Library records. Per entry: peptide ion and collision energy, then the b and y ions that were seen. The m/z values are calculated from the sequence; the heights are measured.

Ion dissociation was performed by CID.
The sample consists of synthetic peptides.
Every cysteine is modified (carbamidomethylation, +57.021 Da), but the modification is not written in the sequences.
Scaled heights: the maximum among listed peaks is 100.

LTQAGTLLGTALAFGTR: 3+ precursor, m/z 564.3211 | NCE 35
- 167.098	1% y3^2
- 175.119	2% y1
- 215.139	27% b2
- 240.632	1% y4^2
- 276.150	8% y5^2
- 276.167	8% y2
- 333.188	43% y3
- 343.198	11% b3
- 368.211	1% y7^2
- 414.235	37% b4
- 418.735	4% y8^2
- 447.246	4% y9^2
- 471.256	9% b5
- 480.257	100% y4
- 503.788	5% y10^2
- 551.294	94% y5
- 560.330	1% y11^2
- 572.304	17% b6
- 610.854	8% y12^2
- 639.364	11% y13^2
- 664.378	50% y6
- 674.883	13% y14^2
- 685.388	25% b7
- 735.415	12% y7
- 738.912	31% y15^2
- 789.436	6% y16^2
- 798.472	20% b8
- 836.462	1% y8
- 855.493	7% b9
- 893.484	7% y9
- 956.541	11% b10
- 1006.568	1% y10
- 1027.578	47% b11
- 1140.662	8% b12
- 1211.699	20% b13

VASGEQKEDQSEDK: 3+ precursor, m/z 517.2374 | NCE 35
- 147.113	1% y1
- 171.113	5% b2
- 196.095	1% y3^2
- 258.145	1% b3
- 262.140	3% y2
- 303.640	1% y5^2
- 315.166	1% b4
- 350.685	1% b7^2
- 361.154	1% y6^2
- 391.182	1% y3
- 425.675	1% y7^2
- 444.209	1% b5
- 472.720	2% b9^2
- 478.214	6% y4
- 489.722	3% y8^2
- 536.749	1% b10^2
- 553.752	5% y9^2
- 572.267	1% b6
- 606.273	2% y5
- 618.273	3% y10^2
- 644.786	1% b12^2
- 646.784	8% y11^2
- 690.300	100% y12^2
- 700.362	1% b7
- 702.300	2% b13^2
- 721.300	1% y6
- 725.818	21% y13^2
- 829.405	1% b8
- 850.342	1% y7
- 944.432	1% b9
- 978.437	1% y8
- 1072.491	1% b10
- 1106.496	1% y9
- 1235.539	1% y10

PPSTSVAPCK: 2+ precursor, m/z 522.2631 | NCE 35
- 147.113	1% y1
- 195.113	4% b2
- 282.145	6% b3
- 307.143	13% y2
- 331.171	1% y6^2
- 381.694	1% y7^2
- 383.193	6% b4
- 404.196	92% y3
- 425.210	1% y8^2
- 470.225	6% b5
- 473.737	100% y9^2
- 475.233	53% y4
- 569.293	23% b6
- 574.302	11% y5
- 640.330	67% b7
- 661.334	13% y6
- 737.383	4% b8
- 762.381	11% y7
- 849.413	25% y8
- 897.413	20% b9
- 946.466	49% y9

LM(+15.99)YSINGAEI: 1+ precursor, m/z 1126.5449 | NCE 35
- 332.182	1% y3
- 389.203	2% y4
- 424.190	8% b3
- 503.246	18% y5
- 511.222	7% b4
- 616.330	13% y6
- 624.306	19% b5
- 703.362	23% y7
- 738.349	27% b6
- 795.371	14% b7
- 866.408	89% b8
- 866.425	89% y8
- 995.450	100% b9
- 1013.461	8% y9